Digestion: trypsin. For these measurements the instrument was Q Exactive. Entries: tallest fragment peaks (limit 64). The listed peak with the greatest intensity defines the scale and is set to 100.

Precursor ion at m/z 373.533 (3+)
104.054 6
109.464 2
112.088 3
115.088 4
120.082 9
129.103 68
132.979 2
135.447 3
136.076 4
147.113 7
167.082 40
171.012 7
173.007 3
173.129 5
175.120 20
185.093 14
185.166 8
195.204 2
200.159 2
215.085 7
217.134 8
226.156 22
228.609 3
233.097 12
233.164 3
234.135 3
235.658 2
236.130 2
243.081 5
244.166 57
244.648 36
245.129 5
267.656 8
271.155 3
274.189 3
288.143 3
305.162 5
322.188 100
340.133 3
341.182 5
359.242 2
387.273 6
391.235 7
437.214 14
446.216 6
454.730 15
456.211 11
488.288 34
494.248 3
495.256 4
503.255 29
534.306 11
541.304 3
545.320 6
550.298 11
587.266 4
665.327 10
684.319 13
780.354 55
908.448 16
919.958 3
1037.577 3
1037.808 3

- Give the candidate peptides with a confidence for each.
  IPKDDLDFR
Match confidence: 99%

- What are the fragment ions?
  175.120: y(1) | 322.188: y(2) | 437.214: y(3) | 550.298: y(4) | 665.327: y(5) | 780.354: y(6) | 908.448: y(7) | 454.730: y(7)^2+ | 503.255: y(8)^2+ | 305.162: y(2)-NH3 | 446.216: y(7)-NH3^2+ | 494.248: y(8)-H2O^2+ | 341.182: PKD internal | 456.211: PKDD internal | 684.319: PKDDLD internal | 112.088: imm. R-NH3 | 120.082: imm. F